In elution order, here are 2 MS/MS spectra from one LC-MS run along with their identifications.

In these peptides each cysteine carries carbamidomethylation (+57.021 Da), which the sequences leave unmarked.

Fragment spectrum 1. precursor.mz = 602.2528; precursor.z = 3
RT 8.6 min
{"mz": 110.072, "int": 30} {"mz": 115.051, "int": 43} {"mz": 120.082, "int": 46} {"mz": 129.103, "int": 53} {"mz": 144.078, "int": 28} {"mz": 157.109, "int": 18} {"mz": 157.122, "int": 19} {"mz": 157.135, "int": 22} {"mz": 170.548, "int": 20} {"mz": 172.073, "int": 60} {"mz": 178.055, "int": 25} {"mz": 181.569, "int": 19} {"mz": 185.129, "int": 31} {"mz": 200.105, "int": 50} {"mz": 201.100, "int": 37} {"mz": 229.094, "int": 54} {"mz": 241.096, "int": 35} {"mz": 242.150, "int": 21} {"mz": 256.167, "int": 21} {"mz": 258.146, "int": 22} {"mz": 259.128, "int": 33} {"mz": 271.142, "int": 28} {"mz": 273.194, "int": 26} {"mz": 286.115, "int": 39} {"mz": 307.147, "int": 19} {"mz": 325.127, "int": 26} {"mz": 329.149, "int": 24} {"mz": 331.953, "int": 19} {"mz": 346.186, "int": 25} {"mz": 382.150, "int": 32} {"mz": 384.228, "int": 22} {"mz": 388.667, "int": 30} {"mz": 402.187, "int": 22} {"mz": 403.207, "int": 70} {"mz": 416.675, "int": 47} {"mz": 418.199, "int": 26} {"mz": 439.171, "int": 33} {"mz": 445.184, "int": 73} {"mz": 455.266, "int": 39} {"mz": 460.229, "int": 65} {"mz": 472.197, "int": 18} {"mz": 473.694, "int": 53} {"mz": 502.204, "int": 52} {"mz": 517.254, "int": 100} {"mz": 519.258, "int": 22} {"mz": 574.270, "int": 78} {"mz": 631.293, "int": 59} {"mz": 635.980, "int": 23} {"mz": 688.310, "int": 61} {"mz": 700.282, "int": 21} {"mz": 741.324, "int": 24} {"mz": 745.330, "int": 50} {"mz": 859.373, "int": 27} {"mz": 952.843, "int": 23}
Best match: FGGGGGGGGGGGGGGGGGGGGGGGGGGR
Est. probability: 90%
Other contenders: -
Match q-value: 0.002
Protein match: C3H1-type domain-containing protein (MARPO_0031s0160, A0A2R6X7V9)
Residues: 264-291
Neutral mass: 1803.737 Da
Fragment assignments:
{"mz": 110.072, "int": 30}[?] {"mz": 115.051, "int": 43}[?] {"mz": 120.082, "int": 46}[imm F] {"mz": 129.103, "int": 53}[?] {"mz": 144.078, "int": 28}[?] {"mz": 157.109, "int": 18}[y1-18] {"mz": 157.122, "int": 19}[?] {"mz": 157.135, "int": 22}[?] {"mz": 170.548, "int": 20}[?] {"mz": 172.073, "int": 60}[int GGG] {"mz": 178.055, "int": 25}[?] {"mz": 181.569, "int": 19}[?] {"mz": 185.129, "int": 31}[?] {"mz": 200.105, "int": 50}[?] {"mz": 201.100, "int": 37}[?] {"mz": 229.094, "int": 54}[int GGGG] {"mz": 241.096, "int": 35}[?] {"mz": 242.150, "int": 21}[?] {"mz": 256.167, "int": 21}[?] {"mz": 258.146, "int": 22}[?] {"mz": 259.128, "int": 33}[y7^2] {"mz": 271.142, "int": 28}[?] {"mz": 273.194, "int": 26}[?] {"mz": 286.115, "int": 39}[?] {"mz": 307.147, "int": 19}[?] {"mz": 325.127, "int": 26}[?] {"mz": 329.149, "int": 24}[?] {"mz": 331.953, "int": 19}[?] {"mz": 346.186, "int": 25}[y4] {"mz": 382.150, "int": 32}[?] {"mz": 384.228, "int": 22}[?] {"mz": 388.667, "int": 30}[?] {"mz": 402.187, "int": 22}[?] {"mz": 403.207, "int": 70}[y5] {"mz": 416.675, "int": 47}[?] {"mz": 418.199, "int": 26}[?] {"mz": 439.171, "int": 33}[?] {"mz": 445.184, "int": 73}[?] {"mz": 455.266, "int": 39}[?] {"mz": 460.229, "int": 65}[y6] {"mz": 472.197, "int": 18}[b7-18] {"mz": 473.694, "int": 53}[?] {"mz": 502.204, "int": 52}[?] {"mz": 517.254, "int": 100}[y7] {"mz": 519.258, "int": 22}[?] {"mz": 574.270, "int": 78}[y8] {"mz": 631.293, "int": 59}[y9] {"mz": 635.980, "int": 23}[?] {"mz": 688.310, "int": 61}[y10] {"mz": 700.282, "int": 21}[b11-18] {"mz": 741.324, "int": 24}[?] {"mz": 745.330, "int": 50}[y11] {"mz": 859.373, "int": 27}[y13] {"mz": 952.843, "int": 23}[?]

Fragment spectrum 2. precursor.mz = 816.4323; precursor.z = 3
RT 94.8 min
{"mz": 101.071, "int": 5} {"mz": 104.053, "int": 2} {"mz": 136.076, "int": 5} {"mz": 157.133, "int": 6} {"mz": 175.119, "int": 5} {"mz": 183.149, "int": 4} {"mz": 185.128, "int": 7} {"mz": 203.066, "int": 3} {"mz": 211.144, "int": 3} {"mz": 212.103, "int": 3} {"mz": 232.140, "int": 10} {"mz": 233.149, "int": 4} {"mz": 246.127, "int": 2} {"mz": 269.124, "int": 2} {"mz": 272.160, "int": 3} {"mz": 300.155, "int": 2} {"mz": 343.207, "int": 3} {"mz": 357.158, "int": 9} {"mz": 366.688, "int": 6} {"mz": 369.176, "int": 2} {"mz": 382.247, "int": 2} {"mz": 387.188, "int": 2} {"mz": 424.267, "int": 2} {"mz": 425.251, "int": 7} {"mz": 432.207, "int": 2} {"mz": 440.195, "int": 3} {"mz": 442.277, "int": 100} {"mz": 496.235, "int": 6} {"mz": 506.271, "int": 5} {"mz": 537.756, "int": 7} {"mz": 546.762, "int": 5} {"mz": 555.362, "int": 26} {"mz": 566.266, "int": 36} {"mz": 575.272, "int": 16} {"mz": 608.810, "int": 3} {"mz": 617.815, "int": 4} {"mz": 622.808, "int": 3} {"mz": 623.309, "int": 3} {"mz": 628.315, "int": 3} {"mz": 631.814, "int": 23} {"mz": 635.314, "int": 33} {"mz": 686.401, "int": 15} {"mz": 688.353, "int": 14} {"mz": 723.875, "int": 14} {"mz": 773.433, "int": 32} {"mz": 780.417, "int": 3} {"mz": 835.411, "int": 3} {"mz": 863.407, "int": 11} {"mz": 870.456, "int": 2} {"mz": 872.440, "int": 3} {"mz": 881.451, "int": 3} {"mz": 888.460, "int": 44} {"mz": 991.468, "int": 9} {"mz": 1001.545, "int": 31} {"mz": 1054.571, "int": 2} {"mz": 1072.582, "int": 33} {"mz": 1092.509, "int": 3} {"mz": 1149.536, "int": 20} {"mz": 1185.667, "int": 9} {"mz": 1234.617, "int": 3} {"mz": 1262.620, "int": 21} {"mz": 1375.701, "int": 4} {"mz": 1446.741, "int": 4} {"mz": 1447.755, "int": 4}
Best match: RSVYEPMQTGLIAIDSMIPIGR
Est. probability: 99%
Other contenders: -
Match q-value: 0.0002
Protein match: ATP synthase subunit alpha, chloroplastic (atpA, P06283)
Residues: 141-162
Neutral mass: 2446.275 Da
Fragment assignments:
{"mz": 101.071, "int": 5}[imm Q] {"mz": 104.053, "int": 2}[imm M] {"mz": 136.076, "int": 5}[imm Y] {"mz": 157.133, "int": 6}[int IA-28] {"mz": 175.119, "int": 5}[y1] {"mz": 183.149, "int": 4}[int IP-28] {"mz": 185.128, "int": 7}[int IA] {"mz": 203.066, "int": 3}[int DS] {"mz": 211.144, "int": 3}[int IP] {"mz": 212.103, "int": 3}[?] {"mz": 232.140, "int": 10}[y2] {"mz": 233.149, "int": 4}[?] {"mz": 246.127, "int": 2}[?] {"mz": 269.124, "int": 2}[?] {"mz": 272.160, "int": 3}[int TGL] {"mz": 300.155, "int": 2}[int AID] {"mz": 343.207, "int": 3}[b3] {"mz": 357.158, "int": 9}[int PMQ] {"mz": 366.688, "int": 6}[b6^2] {"mz": 369.176, "int": 2}[?] {"mz": 382.247, "int": 2}[?] {"mz": 387.188, "int": 2}[int AIDS] {"mz": 424.267, "int": 2}[y4-18] {"mz": 425.251, "int": 7}[y4-17] {"mz": 432.207, "int": 2}[b7^2] {"mz": 440.195, "int": 3}[?] {"mz": 442.277, "int": 100}[y4] {"mz": 496.235, "int": 6}[b8^2] {"mz": 506.271, "int": 5}[b4] {"mz": 537.756, "int": 7}[b9-18^2] {"mz": 546.762, "int": 5}[b9^2] {"mz": 555.362, "int": 26}[y5] {"mz": 566.266, "int": 36}[b10-18^2] {"mz": 575.272, "int": 16}[b10^2] {"mz": 608.810, "int": 3}[?] {"mz": 617.815, "int": 4}[?] {"mz": 622.808, "int": 3}[b11-18^2] {"mz": 623.309, "int": 3}[b11-18^2 13C] {"mz": 628.315, "int": 3}[int PMQTGL] {"mz": 631.814, "int": 23}[b11^2] {"mz": 635.314, "int": 33}[b5] {"mz": 686.401, "int": 15}[y6] {"mz": 688.353, "int": 14}[b12^2] {"mz": 723.875, "int": 14}[b13^2] {"mz": 773.433, "int": 32}[y7] {"mz": 780.417, "int": 3}[b14^2] {"mz": 835.411, "int": 3}[a7] {"mz": 863.407, "int": 11}[b7] {"mz": 870.456, "int": 2}[y8-18] {"mz": 872.440, "int": 3}[b16-18^2] {"mz": 881.451, "int": 3}[b16^2] {"mz": 888.460, "int": 44}[y8] {"mz": 991.468, "int": 9}[b8] {"mz": 1001.545, "int": 31}[y9] {"mz": 1054.571, "int": 2}[y10-18] {"mz": 1072.582, "int": 33}[y10] {"mz": 1092.509, "int": 3}[b9] {"mz": 1149.536, "int": 20}[b10] {"mz": 1185.667, "int": 9}[y11] {"mz": 1234.617, "int": 3}[a11] {"mz": 1262.620, "int": 21}[b11] {"mz": 1375.701, "int": 4}[b12] {"mz": 1446.741, "int": 4}[b13] {"mz": 1447.755, "int": 4}[b13 13C]

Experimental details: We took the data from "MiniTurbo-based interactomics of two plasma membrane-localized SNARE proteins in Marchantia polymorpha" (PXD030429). This sample is of Marchantia polymorpha origin. Streptavidin or Myc-Trap pulldown, on-bead trypsin digestion, stage-tip desalting; nanoLC C18 (EASY-nLC) coupled to Q Exactive (Plus), DDA Top10/Top15 HCD. The proteins had been digested by trypsin. Fragmentation by HCD; spectra measured on Q Exactive.